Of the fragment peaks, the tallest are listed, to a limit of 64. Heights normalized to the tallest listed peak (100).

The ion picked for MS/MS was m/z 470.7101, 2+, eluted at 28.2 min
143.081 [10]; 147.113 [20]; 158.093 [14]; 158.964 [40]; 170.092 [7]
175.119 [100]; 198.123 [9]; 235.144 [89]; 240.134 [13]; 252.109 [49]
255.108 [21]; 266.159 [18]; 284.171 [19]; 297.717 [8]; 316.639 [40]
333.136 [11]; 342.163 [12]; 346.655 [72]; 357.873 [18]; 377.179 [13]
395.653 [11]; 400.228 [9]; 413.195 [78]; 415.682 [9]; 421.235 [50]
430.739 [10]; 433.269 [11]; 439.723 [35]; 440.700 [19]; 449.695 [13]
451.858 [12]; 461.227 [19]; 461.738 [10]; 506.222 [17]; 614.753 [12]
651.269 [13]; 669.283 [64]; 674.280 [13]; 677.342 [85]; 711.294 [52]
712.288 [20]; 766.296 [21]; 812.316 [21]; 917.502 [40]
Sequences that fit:
1. DRYESDR: firm
Mods: none; Chemical formula: C37H57N13O16; Mass error: +1.1 ppm; Share of listed intensity explained: 28%; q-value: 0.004; Protein match: Eukaryotic translation initiation factor 4B (Eif4b, Q5RKG9); Residues: 226-232; Observed mass: 939.406 Da; Order taken from the database: none
Annotated peaks:
143.081 [10] "unassigned"; 147.113 [20] "unassigned"; 158.093 [14] "y1-17"; 158.964 [40] "unassigned"; 170.092 [7] "unassigned"
175.119 [100] "y1"; 198.123 [9] "unassigned"; 235.144 [89] "unassigned"; 240.134 [13] "unassigned"; 252.109 [49] "unassigned"
255.108 [21] "b2-17"; 266.159 [18] "unassigned"; 284.171 [19] "unassigned"; 297.717 [8] "unassigned"; 316.639 [40] "unassigned"
333.136 [11] "unassigned"; 342.163 [12] "unassigned"; 346.655 [72] "unassigned"; 357.873 [18] "unassigned"; 377.179 [13] "y3"
395.653 [11] "unassigned"; 400.228 [9] "unassigned"; 413.195 [78] "y6^2"; 415.682 [9] "unassigned"; 421.235 [50] "unassigned"
430.739 [10] "unassigned"; 433.269 [11] "unassigned"; 439.723 [35] "unassigned"; 440.700 [19] "unassigned"; 449.695 [13] "unassigned"
451.858 [12] "unassigned"; 461.227 [19] "unassigned"; 461.738 [10] "unassigned"; 506.222 [17] "y4"; 614.753 [12] "unassigned"
651.269 [13] "b5"; 669.283 [64] "y5"; 674.280 [13] "unassigned"; 677.342 [85] "unassigned"; 711.294 [52] "unassigned"
712.288 [20] "unassigned"; 766.296 [21] "b6"; 812.316 [21] "unassigned"; 917.502 [40] "unassigned"

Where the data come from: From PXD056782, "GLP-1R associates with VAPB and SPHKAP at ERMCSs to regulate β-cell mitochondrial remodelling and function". The sample was sourced from Rattus norvegicus. Peptides were produced with trypsin as the protease. The peptide ions were fragmented by HCD; the mass spectrometer was Q Exactive.